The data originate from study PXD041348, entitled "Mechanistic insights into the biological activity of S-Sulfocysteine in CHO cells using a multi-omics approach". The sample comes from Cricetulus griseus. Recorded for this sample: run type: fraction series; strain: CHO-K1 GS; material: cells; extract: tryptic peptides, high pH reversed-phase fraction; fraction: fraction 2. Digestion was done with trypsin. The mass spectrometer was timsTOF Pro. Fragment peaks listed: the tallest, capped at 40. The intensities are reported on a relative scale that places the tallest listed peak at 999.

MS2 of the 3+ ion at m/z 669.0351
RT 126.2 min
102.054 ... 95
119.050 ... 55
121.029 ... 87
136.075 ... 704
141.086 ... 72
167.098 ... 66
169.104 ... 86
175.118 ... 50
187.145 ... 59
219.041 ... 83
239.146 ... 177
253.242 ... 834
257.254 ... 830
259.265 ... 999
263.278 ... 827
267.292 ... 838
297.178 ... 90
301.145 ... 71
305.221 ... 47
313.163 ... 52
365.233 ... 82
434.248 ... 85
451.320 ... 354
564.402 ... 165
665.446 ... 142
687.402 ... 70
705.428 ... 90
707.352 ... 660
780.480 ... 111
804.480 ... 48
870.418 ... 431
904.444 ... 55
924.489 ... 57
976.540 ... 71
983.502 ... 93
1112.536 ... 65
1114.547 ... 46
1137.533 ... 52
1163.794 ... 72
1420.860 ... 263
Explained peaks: 102.054 = immonium E, 136.075 = immonium Y, 451.320 = y1, 564.402 = y2, 665.446 = y3, 707.352 = b4, 780.480 = y4, 870.418 = b5, 983.502 = b6, 1112.536 = b7
Plausible peptides:
  (tmtpro)-EASDYLELDTIK(tmtpro) [99%]
PTMs: a TMTpro tag on the N-terminus and a TMTpro tag on K12 | Elemental formula: C77[13C]14H147N15[15N]4O30 | Bonds covered: 8 of 11 | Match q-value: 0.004 | Protein: Endoplasmin (Hsp90b1, G3HQM6) | Protein positions: 254-265 | Organism: Cricetulus griseus | Measured neutral mass: 2004.083 Da